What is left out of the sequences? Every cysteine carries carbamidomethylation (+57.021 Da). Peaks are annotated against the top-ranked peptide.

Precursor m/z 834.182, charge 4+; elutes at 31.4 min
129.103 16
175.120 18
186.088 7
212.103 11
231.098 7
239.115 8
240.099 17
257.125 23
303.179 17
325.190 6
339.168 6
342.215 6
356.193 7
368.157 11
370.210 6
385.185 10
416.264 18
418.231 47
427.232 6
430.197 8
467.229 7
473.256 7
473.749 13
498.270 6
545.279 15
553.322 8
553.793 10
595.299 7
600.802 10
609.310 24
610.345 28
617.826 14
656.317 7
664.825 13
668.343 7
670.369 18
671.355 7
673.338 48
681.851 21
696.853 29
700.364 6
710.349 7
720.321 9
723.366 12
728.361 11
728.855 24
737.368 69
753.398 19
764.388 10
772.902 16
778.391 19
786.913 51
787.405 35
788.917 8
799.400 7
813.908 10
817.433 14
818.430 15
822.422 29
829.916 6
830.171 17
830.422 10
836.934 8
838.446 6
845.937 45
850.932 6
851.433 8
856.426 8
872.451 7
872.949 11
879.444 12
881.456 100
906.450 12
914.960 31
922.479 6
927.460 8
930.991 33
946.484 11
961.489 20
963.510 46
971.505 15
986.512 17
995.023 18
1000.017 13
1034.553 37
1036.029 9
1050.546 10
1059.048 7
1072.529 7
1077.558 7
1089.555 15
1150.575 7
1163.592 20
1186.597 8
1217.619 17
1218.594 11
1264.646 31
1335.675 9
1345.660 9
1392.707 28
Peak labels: 881.46 (y18++); 737.37 (b11++); 673.34 (b10++); 418.23 (y7++); 963.51 (y8); 845.94 (y17++); 1034.55 (y9); 930.99 (y19++); 914.96 (b16++); 1264.65 (y11); 696.85 (y13++); 822.42 (b13++); 610.35 (y5); 1392.71 (y13); 728.86 (b11-NH3++); 609.31 (b9++); 257.13 (internal QQ); 961.49 (b7); 1163.59 (y10); 753.40 (y14++); 778.39 (b12-NH3++); 670.37 (b5); 175.12 (y1); 995.02 (y20++); 416.26 (y3); 986.51 (y20-NH3++); 830.17 (precursor-NH3++++ isotope); 1217.62 (b9); 303.18 (y2); 1089.56 (b8); 545.28 (b8++); 818.43 (y7-NH3); 971.51 (b17++); 817.43 (y16++); 1000.02 (b18++); 473.75 (y8-NH3++); 664.83 (b10-NH3++); 879.44 (b15++); 906.45 (b16-NH3++); 946.48 (y8-NH3); 872.95 (y18-NH3++); 728.36 (b11-H2O++); 385.19 (internal QQQ); 600.80 (b9-NH3++); 830.42 (precursor-NH3++++ 2nd isotope); 813.91 (b13-NH3++); 1050.55 (y21-NH3++); 1345.66 (b10); 1335.68 (y12); 553.32 (y4); 836.93 (y17-H2O++); 851.43 (b14++ isotope); 788.92 (y15++); 430.20 (internal TEAQ); 1059.05 (y21++); 1150.58 (b21++); 186.09 (internal QG); 872.45 (y18-H2O++); 1072.53 (b8-NH3); 356.19 (internal QQV); 668.34 (y12++); 231.10 (internal TE); 850.93 (b14++); 427.23 (internal QQVA); 922.48 (y19-NH3++); 829.92 (precursor-NH3++++)
Match: KLYQHYQQQQQVAGGALGATEAQPQGHLQR (99%)
Modified residues: none
Calculated mass: 3332.6763 Da
Matched intensity: 76%
Bonds covered: 23 of 29
Source protein: Class A basic helix-loop-helix protein 15 (BHLHA15, Q7RTS1)
Taxon: Homo sapiens
Neutral mass: 3332.699 Da

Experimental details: The sample derives from Homo sapiens. The peptide ions were fragmented by HCD.